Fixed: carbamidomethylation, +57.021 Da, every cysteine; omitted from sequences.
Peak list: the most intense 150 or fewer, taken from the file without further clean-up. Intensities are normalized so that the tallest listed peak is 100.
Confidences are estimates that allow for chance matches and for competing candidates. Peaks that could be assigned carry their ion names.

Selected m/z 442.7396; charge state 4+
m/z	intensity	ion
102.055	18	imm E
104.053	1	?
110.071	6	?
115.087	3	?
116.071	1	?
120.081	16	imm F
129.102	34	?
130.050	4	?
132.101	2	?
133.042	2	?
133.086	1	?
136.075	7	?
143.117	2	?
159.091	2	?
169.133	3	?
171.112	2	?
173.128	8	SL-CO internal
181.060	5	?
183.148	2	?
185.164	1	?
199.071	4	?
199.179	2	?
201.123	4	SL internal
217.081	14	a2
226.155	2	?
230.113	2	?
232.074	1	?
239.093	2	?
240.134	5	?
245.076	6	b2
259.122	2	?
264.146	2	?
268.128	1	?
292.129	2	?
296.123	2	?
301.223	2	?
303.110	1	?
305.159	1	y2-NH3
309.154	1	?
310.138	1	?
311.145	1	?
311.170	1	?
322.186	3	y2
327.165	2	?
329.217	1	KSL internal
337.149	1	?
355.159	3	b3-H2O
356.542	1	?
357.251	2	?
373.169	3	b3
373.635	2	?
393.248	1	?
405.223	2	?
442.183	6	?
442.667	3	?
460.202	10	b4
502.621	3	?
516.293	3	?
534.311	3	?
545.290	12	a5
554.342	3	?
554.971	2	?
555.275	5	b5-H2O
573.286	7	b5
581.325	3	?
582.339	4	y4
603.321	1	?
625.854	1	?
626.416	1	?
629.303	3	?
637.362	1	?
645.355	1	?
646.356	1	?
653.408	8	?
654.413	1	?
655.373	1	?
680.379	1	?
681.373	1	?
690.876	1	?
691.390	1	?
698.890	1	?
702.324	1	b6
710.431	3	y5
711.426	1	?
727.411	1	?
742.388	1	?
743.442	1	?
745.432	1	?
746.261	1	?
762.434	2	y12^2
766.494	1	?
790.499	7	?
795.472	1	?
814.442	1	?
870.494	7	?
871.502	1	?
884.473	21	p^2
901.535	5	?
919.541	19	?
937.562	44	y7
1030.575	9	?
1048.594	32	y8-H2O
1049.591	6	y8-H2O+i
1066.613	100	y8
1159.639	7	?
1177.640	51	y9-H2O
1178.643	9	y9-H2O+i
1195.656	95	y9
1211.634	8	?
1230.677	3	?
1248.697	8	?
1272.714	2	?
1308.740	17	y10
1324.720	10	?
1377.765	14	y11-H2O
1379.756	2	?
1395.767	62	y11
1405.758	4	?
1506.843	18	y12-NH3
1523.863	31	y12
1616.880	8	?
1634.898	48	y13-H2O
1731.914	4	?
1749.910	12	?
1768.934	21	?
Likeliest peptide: DEKSLEEARKIFRF (very strong, 99%)
Mods: none; Elemental formula: C79H126N22O24; Monoisotopic mass: 1766.9315 Da; Precursor mass error: -1.3 ppm; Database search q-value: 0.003; Neutral mass: 1766.929 Da

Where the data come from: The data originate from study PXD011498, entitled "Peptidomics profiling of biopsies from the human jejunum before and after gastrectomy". The biological material was derived from Homo sapiens. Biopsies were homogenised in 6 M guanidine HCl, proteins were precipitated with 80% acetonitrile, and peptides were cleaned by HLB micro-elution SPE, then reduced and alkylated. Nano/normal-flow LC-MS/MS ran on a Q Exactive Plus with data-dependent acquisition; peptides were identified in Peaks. Sample details: material: jejunum biopsy tissue; extract: peptides, guanidine HCl homogenate, acetonitrile precipitation, HLB solid phase extraction, reduced and alkylated. These peptides were analyzed without prior protease digestion.